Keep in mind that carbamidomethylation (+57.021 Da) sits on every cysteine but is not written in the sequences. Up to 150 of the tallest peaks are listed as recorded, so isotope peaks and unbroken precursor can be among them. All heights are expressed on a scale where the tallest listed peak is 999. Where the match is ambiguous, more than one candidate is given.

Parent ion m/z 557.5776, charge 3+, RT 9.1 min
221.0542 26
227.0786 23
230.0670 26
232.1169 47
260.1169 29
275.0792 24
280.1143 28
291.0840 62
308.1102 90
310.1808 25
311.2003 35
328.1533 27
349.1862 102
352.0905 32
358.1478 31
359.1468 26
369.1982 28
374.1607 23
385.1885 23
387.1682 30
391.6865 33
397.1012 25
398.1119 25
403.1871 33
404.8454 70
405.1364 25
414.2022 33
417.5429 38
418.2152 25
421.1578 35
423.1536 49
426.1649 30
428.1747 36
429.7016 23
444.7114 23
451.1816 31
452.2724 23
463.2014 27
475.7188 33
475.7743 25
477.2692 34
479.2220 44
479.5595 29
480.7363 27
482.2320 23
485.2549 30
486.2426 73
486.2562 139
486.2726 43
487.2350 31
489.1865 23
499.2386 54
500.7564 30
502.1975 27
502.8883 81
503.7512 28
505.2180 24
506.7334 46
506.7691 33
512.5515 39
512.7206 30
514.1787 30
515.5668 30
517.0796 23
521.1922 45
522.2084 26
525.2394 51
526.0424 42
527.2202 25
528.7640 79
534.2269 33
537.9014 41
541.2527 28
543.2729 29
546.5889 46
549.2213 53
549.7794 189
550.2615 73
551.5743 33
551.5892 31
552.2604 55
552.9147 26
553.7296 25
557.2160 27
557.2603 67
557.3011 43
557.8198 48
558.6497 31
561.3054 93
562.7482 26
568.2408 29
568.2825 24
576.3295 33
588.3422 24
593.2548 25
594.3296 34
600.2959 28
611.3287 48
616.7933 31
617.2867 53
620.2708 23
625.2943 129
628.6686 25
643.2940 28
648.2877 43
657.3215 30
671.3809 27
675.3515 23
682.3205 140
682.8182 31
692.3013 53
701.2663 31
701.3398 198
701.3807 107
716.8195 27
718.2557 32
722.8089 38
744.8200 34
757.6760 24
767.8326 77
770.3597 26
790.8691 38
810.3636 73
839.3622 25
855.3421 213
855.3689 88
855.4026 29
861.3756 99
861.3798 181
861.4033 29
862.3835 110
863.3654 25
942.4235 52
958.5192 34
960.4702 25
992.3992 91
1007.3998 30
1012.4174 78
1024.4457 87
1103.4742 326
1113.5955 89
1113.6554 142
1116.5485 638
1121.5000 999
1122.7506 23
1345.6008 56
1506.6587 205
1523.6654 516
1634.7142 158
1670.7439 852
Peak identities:
* 349.1862 = y3+
* 486.2426 = y4+
* 600.2959 = y5+
* 701.3398 = y6+
* 861.3756 = y7+
* 1024.4457 = y8+
* 512.7206 = y8++
* 1121.5000 = y9+
* 625.2943 = y10++
* 682.3205 = y11++
* 1523.6654 = y12+
* 308.1102 = b2+
* 550.2615 = b4+
* 810.3636 = b6+
* 593.2548 = b9++
* 1007.3998 = y8-NH3+
* 1103.4742 = y9-H2O+
* 616.7933 = y10-NH3++
* 1345.6008 = y11-H2O+
* 1506.6587 = y12-NH3+
* 527.2202 = b8-H2O++
* 280.1143 = a2+
* 551.5743 = precursor-H2O+++
* 1670.7439 = precursor+
* 421.1578 = int PYC
* 522.2084 = int PYCT
* 682.8182 = y11++ 13C
Candidate sequences:
  FCNKPYCTNHSSR (confident)
Precursor error: +1.2 ppm
Intensity explained: 42%
Bond coverage: 10 of 12
Observed mass: 1669.711 Da
Residues the ladder does not order: S11-R13

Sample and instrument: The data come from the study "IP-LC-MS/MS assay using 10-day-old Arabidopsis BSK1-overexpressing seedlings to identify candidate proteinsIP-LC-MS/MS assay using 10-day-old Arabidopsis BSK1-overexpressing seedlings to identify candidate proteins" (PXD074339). Species sampled: Arabidopsis thaliana. The sample: material: seedlings; time: 10 days; extract: anti-GFP immunoprecipitation. The enzyme used for digestion was trypsin. Instrument and fragmentation method: timsTOF Pro, CID.